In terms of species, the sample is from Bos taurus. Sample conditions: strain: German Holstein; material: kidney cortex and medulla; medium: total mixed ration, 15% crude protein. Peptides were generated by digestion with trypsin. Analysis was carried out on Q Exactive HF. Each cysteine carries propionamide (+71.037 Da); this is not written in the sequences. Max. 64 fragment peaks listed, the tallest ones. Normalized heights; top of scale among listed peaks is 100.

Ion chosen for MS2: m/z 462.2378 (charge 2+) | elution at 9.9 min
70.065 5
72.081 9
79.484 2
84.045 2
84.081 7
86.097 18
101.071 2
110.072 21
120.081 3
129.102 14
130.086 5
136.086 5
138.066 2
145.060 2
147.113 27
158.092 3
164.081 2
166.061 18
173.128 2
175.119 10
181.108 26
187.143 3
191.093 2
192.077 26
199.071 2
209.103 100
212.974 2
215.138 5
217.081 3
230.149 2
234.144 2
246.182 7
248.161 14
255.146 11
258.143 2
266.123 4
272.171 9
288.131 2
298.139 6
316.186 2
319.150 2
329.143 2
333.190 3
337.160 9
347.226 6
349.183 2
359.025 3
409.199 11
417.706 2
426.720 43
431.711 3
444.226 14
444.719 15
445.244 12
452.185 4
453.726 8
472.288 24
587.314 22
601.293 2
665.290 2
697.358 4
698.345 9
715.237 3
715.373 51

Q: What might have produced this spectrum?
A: AHQDSLPR (0.99)

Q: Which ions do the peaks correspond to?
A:
y1 175.119
y2 272.171
y4 472.288
y5 587.314
y6 715.373
y7++ 426.720
b2 209.103
b3 337.160
b4 452.185
y1-NH3 158.092
y2-NH3 255.146
y6-H2O 697.358
y6-NH3 698.345
y6-H2O++ 349.183
b2-H2O 191.093
b3-H2O 319.150
a2 181.108
prec-NH3++ 453.726
int. HQ 266.123
imm P 70.065
imm Q-NH3 84.045
imm L/I 86.097
imm Q 101.071
imm H 110.072

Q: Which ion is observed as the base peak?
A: Peak at m/z 209.103, assigned b2: the first 2 residues (AH), charge 1+.

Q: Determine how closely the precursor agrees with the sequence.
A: Error in ppm: -1.1 (calculated m/z 462.2383).

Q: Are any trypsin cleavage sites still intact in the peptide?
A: Zero missed sites.